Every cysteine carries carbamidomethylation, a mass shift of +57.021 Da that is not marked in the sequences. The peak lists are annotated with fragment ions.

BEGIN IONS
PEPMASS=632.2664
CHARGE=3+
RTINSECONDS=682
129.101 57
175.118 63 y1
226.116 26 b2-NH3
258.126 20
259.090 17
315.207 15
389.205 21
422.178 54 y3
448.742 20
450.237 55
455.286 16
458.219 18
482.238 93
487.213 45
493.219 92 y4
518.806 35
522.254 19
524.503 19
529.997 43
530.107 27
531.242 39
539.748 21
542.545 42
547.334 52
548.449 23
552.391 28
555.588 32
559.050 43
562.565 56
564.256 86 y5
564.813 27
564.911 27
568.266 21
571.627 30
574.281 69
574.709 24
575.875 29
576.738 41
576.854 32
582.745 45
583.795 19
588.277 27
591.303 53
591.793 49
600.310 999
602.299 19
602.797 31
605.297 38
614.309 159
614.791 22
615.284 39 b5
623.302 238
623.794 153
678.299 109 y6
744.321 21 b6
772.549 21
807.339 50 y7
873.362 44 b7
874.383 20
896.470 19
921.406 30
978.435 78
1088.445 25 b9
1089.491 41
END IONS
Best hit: NKDQEEETNENAACSR
Match probability: 99%
Other contenders: -
Species: Pisum sativum | Measured neutral mass: 1893.777 Da | Stretches of unproven order: N1-E5, T8-N9, C14-S15

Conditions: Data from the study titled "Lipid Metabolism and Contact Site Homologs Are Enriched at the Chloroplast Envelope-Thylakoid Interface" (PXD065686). The sample under study is from Lathyrus oleraceus. Protein cleavage by trypsin. Which instrument? Orbitrap Eclipse.